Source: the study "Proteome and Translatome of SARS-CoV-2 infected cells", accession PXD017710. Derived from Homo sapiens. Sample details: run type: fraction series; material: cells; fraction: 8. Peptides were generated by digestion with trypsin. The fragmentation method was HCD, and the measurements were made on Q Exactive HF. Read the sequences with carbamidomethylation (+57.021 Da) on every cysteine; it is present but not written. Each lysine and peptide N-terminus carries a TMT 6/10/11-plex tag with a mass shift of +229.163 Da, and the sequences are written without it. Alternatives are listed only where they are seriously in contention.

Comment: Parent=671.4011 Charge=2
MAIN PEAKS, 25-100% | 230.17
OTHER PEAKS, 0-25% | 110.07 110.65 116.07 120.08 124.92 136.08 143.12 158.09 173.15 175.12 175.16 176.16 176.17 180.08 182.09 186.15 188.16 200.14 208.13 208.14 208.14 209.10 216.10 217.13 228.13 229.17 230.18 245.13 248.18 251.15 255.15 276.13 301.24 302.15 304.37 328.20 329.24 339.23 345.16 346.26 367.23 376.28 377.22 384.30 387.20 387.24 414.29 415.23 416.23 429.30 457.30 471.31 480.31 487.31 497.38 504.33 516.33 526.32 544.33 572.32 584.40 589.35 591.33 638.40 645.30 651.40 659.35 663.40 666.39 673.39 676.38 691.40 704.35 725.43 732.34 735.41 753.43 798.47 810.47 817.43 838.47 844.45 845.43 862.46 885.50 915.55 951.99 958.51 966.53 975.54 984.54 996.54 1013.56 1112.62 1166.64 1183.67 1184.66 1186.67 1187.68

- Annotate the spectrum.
  y1	376.28
y2	504.33
y3	651.40
y4	798.47
y5	885.50
y6	1013.56
b1	329.24
b2	457.30
b3	544.33
b4	691.40
b5	838.47
b6	966.53
y2-NH3	487.31
y6-NH3	996.54
b3-H2O	526.32
b4-H2O	673.39
a1	301.24
a2	429.30
a3	516.33
a4	663.40
a5	810.47
imm F	120.08
intact tag	230.17

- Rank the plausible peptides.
  VQSFFQK, 0.99

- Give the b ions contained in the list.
  b1, b2, b3, b4, b5 and b6.

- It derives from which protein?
  Phosphatidylinositol 4-phosphate 3-kinase C2 domain-containing subunit alpha (PIK3C2A, O00443), residues 1082 to 1088.